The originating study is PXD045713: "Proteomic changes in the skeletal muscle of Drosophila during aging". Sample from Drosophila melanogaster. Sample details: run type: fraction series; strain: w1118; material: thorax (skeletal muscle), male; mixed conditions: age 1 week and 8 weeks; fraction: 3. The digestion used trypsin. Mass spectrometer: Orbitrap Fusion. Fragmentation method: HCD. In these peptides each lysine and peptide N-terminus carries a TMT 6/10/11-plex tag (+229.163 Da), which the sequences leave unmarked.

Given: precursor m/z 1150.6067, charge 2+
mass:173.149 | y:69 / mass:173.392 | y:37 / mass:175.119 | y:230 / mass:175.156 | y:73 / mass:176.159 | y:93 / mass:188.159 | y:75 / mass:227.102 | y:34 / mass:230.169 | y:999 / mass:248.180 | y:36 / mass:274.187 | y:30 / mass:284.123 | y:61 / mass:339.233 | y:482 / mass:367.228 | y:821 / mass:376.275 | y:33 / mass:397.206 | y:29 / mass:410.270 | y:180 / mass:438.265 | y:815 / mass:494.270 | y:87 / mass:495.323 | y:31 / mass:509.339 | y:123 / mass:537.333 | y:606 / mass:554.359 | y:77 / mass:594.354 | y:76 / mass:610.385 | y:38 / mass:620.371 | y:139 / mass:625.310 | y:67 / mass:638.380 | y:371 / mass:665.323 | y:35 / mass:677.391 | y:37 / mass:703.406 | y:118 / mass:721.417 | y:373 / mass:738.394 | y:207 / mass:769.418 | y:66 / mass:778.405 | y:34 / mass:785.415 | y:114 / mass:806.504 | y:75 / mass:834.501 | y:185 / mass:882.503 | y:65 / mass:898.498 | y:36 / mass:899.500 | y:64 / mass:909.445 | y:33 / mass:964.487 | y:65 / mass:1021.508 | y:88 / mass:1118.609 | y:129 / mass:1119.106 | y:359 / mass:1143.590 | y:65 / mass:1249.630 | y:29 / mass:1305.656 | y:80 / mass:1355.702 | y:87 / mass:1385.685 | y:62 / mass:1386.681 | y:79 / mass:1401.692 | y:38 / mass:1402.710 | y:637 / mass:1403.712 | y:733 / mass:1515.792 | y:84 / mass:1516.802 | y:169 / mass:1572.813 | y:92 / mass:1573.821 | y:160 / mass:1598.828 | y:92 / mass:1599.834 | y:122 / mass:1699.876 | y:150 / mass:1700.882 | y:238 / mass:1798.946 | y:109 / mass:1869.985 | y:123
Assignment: HAVTM[Oxidation]LPGGGIGPELMGYVR
How sure: 0.99
Other candidates: none found
Modifications: oxidation on M5; Mass error: -1.4 ppm; Share of listed intensity explained: 81%; Backbone bonds with an ion: 14 of 19; Taxon: Drosophila melanogaster; Observed mass: 2299.199 Da; Order taken from the database: G8-I11, P13-E14, G17-Y18
Identified fragments: 175.119 y1, 227.102 internal-PE, 230.169 cleaved tag, 274.187 y2, 284.123 internal-GPE, 339.233 a1, 367.228 b1, 397.206 internal-IGPE, 410.270 a2, 438.265 b2, 494.270 y4, 509.339 a3, 537.333 b3, 610.385 a4, 620.371 b4-H2O, 625.310 y5, 638.380 b4, 721.417 b5-CH4SO, 738.394 y6, 785.415 b5, 834.501 b6-CH4SO, 898.498 b6, 964.487 y8, 1021.508 y9, 1118.609 p-CH4SO++, 1305.656 y13, 1385.685 y14-NH3, 1386.681 y14-NH3 13C, 1402.710 y14, 1403.712 y14 13C, 1515.792 y15, 1598.828 y16-CH4SO, 1599.834 y16-CH4SO 13C, 1699.876 y17-CH4SO, 1700.882 y17-CH4SO 13C, 1798.946 y18-CH4SO, 1869.985 y19-CH4SO